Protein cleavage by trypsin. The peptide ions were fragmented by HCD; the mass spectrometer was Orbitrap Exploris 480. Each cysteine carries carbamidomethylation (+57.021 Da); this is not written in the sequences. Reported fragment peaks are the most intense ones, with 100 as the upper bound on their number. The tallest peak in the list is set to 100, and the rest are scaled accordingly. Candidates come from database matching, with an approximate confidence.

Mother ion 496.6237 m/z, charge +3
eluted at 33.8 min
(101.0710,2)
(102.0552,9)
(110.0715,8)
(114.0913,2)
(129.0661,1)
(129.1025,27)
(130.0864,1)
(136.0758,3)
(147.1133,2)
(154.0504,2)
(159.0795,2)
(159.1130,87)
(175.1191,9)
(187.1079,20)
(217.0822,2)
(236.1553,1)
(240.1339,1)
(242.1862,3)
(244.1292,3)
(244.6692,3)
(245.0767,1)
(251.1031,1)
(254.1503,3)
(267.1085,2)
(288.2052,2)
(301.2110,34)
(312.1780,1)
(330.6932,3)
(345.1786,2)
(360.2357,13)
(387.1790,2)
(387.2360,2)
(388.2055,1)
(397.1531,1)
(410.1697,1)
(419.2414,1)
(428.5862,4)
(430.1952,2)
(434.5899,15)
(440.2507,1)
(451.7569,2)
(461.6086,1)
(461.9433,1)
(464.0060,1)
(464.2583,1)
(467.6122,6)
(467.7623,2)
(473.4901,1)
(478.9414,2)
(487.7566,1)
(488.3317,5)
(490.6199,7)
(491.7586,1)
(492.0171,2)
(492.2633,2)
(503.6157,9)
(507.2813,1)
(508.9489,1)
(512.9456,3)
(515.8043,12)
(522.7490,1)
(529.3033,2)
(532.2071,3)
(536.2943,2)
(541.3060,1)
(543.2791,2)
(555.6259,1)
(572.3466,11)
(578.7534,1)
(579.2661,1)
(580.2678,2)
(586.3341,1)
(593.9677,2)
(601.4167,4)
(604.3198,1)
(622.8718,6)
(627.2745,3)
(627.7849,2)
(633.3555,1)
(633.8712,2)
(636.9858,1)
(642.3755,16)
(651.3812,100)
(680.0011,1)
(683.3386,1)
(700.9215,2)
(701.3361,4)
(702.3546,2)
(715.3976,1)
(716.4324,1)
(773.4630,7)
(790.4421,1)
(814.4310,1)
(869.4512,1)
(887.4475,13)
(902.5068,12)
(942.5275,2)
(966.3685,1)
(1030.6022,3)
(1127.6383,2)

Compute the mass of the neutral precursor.
Subtract 1.00728 from the m/z and multiply the result by 3: 1486.849 Da.

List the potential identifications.
#1 SVGTLKEGDLKGKR 0.99

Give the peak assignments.
102.0552 [imm E], 159.1130 [a2], 175.1191 [y1], 187.1079 [b2], 236.1553 [y4-NH3(2+)], 242.1862 [int. LK], 244.1292 [b3], 244.6692 [y4(2+)], 301.2110 [y5(2+)], 345.1786 [b4], 360.2357 [y3], 387.2360 [y7(2+)], 430.1952 [int. KEGD], 434.5899 [y12(3+)], 440.2507 [b5-H2O], 451.7569 [y8(2+)], 467.6122 [y13(3+)], 488.3317 [y4], 490.6199 [p-H2O(3+)], 515.8043 [y9(2+)], 572.3466 [y10(2+)], 601.4167 [y5], 622.8718 [y11(2+)], 642.3755 [y12-H2O(2+)], 651.3812 [y12(2+)], 700.9215 [y13(2+)], 715.3976 [b7], 773.4630 [y7], 887.4475 [b9], 902.5068 [y8], 1030.6022 [y9]